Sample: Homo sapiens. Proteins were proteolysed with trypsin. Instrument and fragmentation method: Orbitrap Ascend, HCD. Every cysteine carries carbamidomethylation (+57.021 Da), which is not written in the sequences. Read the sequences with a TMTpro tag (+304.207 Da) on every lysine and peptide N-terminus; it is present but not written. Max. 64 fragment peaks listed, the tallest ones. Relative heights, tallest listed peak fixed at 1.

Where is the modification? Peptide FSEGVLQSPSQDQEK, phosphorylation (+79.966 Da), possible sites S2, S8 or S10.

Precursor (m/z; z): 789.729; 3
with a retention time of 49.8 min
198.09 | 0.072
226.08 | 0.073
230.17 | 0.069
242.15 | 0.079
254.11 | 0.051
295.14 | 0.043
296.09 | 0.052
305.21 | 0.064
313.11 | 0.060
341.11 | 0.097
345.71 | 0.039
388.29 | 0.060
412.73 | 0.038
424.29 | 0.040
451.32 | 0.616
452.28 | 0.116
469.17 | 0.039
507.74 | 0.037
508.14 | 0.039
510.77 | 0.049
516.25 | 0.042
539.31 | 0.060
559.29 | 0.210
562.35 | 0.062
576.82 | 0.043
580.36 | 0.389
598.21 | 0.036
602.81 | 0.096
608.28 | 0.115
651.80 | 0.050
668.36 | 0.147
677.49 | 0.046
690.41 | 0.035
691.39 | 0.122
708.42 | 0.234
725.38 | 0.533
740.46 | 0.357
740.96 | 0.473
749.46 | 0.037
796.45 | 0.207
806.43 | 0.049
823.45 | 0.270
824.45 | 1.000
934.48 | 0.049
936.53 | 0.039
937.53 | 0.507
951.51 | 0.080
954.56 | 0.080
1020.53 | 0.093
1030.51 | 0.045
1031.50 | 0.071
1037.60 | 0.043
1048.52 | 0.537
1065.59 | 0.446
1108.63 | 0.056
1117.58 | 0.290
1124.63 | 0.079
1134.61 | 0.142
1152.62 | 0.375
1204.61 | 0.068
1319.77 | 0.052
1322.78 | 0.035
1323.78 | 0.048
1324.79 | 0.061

Placement on S10 fits y7++ at 608.28 and b8 at 1152.62; placement on S8 does not. For b4 at 725.38, b5 at 824.45 and b6 at 937.53, S10 gives a match and placement on S2 gives none. FSEGVLQSPS[+79.9663]QDQEK, with S10 as the site.

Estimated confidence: very strong, 99%
Matched peaks: 242.15 internal LQ | 305.21 cleaved tag | 345.71 y3-H2O++ | 424.29 a1 | 451.32 y1 | 452.28 b1 | 508.14 internal PS[+79.9663]QD | 510.77 y6-H3PO4++ | 539.31 b2 | 559.29 y7-H3PO4++ | 562.35 y2-H2O | 580.36 y2 | 602.81 y8-H3PO4++ | 608.28 y7++ | 651.80 y8++ | 668.36 b3 | 690.41 y3-H2O | 691.39 y3-NH3 | 708.42 y3 | 725.38 b4 | 796.45 a5 | 806.43 b5-H2O | 823.45 y4 | 824.45 b5 | 934.48 y5-NH3 | 937.53 b6 | 951.51 y5 | 1020.53 y6-H3PO4 | 1037.60 a7 | 1065.59 b7 | 1117.58 y7-H3PO4 | 1124.63 a8 | 1134.61 b8-H2O | 1152.62 b8 | 1204.61 y8-H3PO4